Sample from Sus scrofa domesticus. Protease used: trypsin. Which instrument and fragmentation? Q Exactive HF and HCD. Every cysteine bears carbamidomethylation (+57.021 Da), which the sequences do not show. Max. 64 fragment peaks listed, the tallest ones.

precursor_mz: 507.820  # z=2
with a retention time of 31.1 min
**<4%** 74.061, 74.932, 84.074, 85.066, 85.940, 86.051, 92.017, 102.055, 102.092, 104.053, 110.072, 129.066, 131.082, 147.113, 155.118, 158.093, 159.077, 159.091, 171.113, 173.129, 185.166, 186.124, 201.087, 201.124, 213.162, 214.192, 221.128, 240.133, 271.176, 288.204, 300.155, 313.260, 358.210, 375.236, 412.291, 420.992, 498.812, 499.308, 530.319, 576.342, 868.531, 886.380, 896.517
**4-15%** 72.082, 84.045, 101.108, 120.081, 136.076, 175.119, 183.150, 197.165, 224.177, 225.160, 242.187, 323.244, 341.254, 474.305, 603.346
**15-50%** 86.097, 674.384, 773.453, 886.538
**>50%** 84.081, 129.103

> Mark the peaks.
72.082 = imm. V, 84.045 = imm. E-H2O, 84.081 = imm. K-NH3, 86.097 = imm. L/I, 101.108 = a1, 102.055 = imm. E, 158.093 = y1-NH3, 171.113 = int VA, 173.129 = int SL-CO, 175.119 = y1, 185.166 = int LV-CO, 201.087 = int AE, 201.124 = int SL, 213.162 = int LV, 214.192 = a2, 224.177 = b2-H2O, 225.160 = b2-NH3, 242.187 = b2, 288.204 = y2, 300.155 = int VAE, 313.260 = a3, 323.244 = b3-H2O, 341.254 = b3, 358.210 = y3-NH3, 375.236 = y3, 412.291 = b4, 474.305 = y4, 498.812 = precursor-H2O++, 499.308 = precursor-NH3++, 603.346 = y5, 674.384 = y6, 773.453 = y7, 868.531 = y8-H2O, 886.538 = y8

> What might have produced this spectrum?
KLVAEVSLR, 0.99